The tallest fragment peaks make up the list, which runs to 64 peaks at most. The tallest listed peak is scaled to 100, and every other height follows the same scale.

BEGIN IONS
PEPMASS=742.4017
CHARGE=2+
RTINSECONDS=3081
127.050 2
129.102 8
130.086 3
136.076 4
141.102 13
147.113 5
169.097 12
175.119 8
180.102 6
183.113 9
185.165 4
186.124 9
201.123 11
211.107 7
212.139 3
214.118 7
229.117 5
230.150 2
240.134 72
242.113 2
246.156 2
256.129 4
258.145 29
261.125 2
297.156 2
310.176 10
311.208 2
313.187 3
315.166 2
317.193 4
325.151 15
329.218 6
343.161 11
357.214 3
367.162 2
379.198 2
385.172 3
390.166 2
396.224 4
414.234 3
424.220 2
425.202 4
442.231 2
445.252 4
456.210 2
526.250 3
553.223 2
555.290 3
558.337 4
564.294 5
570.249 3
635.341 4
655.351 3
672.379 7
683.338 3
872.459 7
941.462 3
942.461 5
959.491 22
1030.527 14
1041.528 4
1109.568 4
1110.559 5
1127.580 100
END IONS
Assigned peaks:
175.12 → y1
246.16 → y2
317.19 → y3
445.25 → y4
558.34 → y5
672.38 → y6
872.46 → y8
959.49 → y9
1030.53 → y10
1127.58 → y11
564.29 → y11^2
258.15 → b3
357.21 → b4
655.35 → y6-17
942.46 → y9-17
1109.57 → y11-18
1110.56 → y11-17
555.29 → y11-18^2
127.05 → b2-18
240.13 → b3-18
230.15 → a3
329.22 → a4
141.10 → int(PA-28)
169.10 → int(PA)
183.11 → int(SL-18)
201.12 → int(SL)
256.13 → int(PAS)
313.19 → int(LQA)
385.17 → int(PASE)
456.21 → int(PASEA)
570.25 → int(PASEAN)
Putative peptide: GSLVPASEANLQAAR
Reliability: 0.90
Precursor mass error: +6.6 ppm
Explained intensity: 72%
Bond coverage: 11 of 14
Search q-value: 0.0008
Measured neutral mass: 1482.789 Da
Stretches of unproven order: G1-L3, E8-A9

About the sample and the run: Enzyme: trypsin. Spectra from Q Exactive.